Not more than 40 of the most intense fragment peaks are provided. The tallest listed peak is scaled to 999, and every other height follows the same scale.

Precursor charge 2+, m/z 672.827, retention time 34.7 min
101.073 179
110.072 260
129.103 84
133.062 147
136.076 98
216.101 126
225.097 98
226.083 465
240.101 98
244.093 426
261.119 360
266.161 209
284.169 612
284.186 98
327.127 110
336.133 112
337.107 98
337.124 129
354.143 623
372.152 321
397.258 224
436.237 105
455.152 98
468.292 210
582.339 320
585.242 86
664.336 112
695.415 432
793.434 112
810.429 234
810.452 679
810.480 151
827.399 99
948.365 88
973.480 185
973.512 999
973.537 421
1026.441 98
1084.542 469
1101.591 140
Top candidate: [Formyl]-SQQYDLNALHK, moderate / S[Formyl]QQYDLNALHK, very weak
Positional isomers that this scan does not fully resolve.
Observed mass: 1343.639 Da
Assignments (best match): imm. H 110.072 | y1-H2O 129.103 | imm. Y 136.076 | a2 216.101 | b2-H2O 226.083 | b2 244.093 | y2-H2O 266.161 | y2 284.169 | b3-H2O 354.143 | b3 372.152 | y3 397.258 | y4 468.292 | y5 582.339 | y6 695.415 | y7-NH3 793.434 | y7 810.452 | y8 973.512 | y9-NH3 1084.542

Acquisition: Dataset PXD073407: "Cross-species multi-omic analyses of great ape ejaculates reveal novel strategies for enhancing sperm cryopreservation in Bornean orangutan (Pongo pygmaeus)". The study's record names Pan troglodytes and Pongo pygmaeus. Conditions of this sample: material: seminal plasma. Proteins were cut into peptides with trypsin. MS/MS acquired on Orbitrap Fusion.